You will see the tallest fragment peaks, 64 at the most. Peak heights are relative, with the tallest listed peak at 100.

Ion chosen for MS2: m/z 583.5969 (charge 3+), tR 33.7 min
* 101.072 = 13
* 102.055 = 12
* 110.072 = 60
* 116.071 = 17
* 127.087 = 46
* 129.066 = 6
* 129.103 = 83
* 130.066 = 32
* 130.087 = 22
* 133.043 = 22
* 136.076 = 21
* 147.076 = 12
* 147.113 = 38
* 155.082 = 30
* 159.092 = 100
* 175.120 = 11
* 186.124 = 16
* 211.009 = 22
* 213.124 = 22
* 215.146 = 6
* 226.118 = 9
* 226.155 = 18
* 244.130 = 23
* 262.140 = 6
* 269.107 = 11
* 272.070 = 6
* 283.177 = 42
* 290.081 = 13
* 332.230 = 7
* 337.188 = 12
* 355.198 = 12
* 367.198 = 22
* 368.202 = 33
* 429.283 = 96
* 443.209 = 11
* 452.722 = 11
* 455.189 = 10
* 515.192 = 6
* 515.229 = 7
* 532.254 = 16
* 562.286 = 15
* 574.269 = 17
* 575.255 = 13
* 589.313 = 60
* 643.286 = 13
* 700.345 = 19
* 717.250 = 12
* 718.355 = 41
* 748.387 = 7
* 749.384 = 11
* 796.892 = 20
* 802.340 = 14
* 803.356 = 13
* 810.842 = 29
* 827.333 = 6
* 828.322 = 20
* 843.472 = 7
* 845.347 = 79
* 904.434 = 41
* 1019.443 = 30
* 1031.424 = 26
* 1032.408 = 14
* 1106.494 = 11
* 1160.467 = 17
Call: KPEC[Carbamidomethyl]QSDWQ[Deamidated]C[Carbamidomethyl]PGKK
Estimated confidence: 0.99
Chemical formula: C73H113N21O25S2
Explained intensity: 66%
Cleavages seen: 11 of 13
Neutral mass: 1747.769 Da
Order not fixed by the main ion series: S6-D7, G12-K13
Fragment matches: {"imm Q": 101.072, "imm E": 102.055, "int. PG-CO": 127.087, "y1-H2O": 129.103, "y1-NH3": 130.087, "imm C(cam)": 133.043, "y1": 147.113, "int. PG": 155.082, "imm W": 159.092, "int. GK": 186.124, "y4++": 215.146, "b2": 226.155, "int. EC[Carbamidomethyl]-H2O": 272.070, "int. PGK": 283.177, "int. EC[Carbamidomethyl]": 290.081, "y3": 332.230, "b3-H2O": 337.188, "b3": 355.198, "y4": 429.283, "int. C[Carbamidomethyl]PGK": 443.209, "y7++": 452.722, "int. PEC[Carbamidomethyl]Q": 515.192, "b4": 515.229, "y5": 589.313, "b5": 643.286, "int. PEC[Carbamidomethyl]QSD": 717.250, "y6": 718.355, "y13++": 810.842, "b7-H2O": 827.333, "b7-NH3": 828.322, "b7": 845.347, "y7": 904.434, "b8": 1031.424, "y9": 1106.494, "b9": 1160.467}

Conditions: The origin of the sample is Homo sapiens. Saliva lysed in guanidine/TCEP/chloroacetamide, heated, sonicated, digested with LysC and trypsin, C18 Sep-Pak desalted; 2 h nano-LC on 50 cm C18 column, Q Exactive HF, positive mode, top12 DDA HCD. Sample details: material: stimulated saliva; extract: LysC and trypsin digest; method: nano-LC C18 reversed phase, Q Exactive HF, top12 DDA HCD. Enzyme used for proteolysis: trypsin. Method used for fragmentation: HCD.